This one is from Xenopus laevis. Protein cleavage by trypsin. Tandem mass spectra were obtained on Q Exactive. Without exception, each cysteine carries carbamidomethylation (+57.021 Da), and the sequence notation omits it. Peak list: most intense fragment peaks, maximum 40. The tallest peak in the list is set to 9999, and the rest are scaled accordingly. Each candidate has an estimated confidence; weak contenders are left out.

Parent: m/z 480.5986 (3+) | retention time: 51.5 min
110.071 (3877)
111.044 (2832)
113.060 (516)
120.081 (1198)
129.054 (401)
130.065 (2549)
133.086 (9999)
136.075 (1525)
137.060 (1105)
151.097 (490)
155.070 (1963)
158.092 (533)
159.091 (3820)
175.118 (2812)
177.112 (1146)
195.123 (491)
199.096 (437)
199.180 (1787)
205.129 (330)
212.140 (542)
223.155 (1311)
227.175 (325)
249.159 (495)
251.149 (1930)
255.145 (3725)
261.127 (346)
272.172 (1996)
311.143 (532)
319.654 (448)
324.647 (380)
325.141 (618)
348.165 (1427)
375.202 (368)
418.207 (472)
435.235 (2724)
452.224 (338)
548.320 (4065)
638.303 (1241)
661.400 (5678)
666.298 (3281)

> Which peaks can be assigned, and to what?
175.12: y1+ +R
272.17: y2+ +P
435.24: y3+ +Y
548.32: y4+ +L
661.40: y5+ +L
251.15: b2+ +HL
666.30: b5+ +DNW
158.09: y1-NH3+
255.15: y2-NH3+
418.21: y3-NH3+
348.17: b3-H2O+
324.65: b5-H2O++
325.14: b5-NH3++
223.16: a2+
638.30: a5+
199.18: int(IL-CO)
227.18: int(IL)
110.07: Imm-H
136.08: Imm-Y
159.09: Imm-W

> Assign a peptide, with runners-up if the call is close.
{"HLDNWILLYPR": "secure"}

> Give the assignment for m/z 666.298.
You are looking at b5+ at m/z 666.298, which corresponds to the first 5 residues (HLDNW), charge 1+.

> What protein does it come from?
Piwi-like protein 1 (XELAEV_18014073mg, A0A974DSV2), residues 503 to 513.

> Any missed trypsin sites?
No site was missed.

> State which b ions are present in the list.
b2 and b5.